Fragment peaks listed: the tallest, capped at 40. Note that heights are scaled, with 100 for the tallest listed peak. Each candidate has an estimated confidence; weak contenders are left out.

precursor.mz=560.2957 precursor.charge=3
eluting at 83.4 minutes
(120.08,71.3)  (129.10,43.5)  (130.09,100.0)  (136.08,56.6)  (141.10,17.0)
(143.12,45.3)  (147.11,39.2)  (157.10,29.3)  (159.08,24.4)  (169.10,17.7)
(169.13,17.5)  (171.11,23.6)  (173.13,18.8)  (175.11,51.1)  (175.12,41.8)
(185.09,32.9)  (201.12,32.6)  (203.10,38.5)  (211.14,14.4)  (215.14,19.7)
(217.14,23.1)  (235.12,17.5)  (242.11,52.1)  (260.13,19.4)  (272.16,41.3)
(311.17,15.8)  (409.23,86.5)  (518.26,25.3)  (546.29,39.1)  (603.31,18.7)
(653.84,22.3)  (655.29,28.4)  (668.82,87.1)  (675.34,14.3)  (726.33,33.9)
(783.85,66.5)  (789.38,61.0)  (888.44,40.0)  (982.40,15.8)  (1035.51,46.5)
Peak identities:
175.12  y1 +R
409.23  y3 +PH
546.29  y4 +H
675.34  y5 +E
789.38  y6 +N
888.44  y7 +V
1035.51  y8 +F
518.26  y8(2+)
603.31  y10(2+) +GL
653.84  y11(2+) +T
203.10  b2 +TT
260.13  b3 +G
185.09  b2-H2O
242.11  b3-H2O
175.11  a2
143.12  int GI-CO
159.08  int TG
171.11  int GI
215.14  int IT
235.12  int HP
272.16  int TGI
120.08  immonium F
Call: TTGITGLFVNEHPHR
Estimated confidence: almost certain
PTMs: none
Chemical formula: C74H115N23O22
Calculated monoisotopic mass: 1677.8587 Da
Precursor mass error: +3.9 ppm
Explained intensity: 56%
Bond coverage: 11 of 14
Protein: Probable NADH dehydrogenase [ubiquinone] 1 alpha subcomplex subunit 5 (ndua-5, Q18359)
Protein positions: 42-56
Organism: Caenorhabditis elegans
Neutral mass: 1677.865 Da

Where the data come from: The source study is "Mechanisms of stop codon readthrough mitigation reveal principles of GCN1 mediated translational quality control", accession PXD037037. Species in the dataset: Caenorhabditis elegans and Homo sapiens. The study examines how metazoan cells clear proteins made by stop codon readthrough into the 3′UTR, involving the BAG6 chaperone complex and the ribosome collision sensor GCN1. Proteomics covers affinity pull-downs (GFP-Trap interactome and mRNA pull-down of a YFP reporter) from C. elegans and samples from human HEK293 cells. The digestion used trypsin. Tandem mass spectra were obtained on Q Exactive HF by means of HCD fragmentation.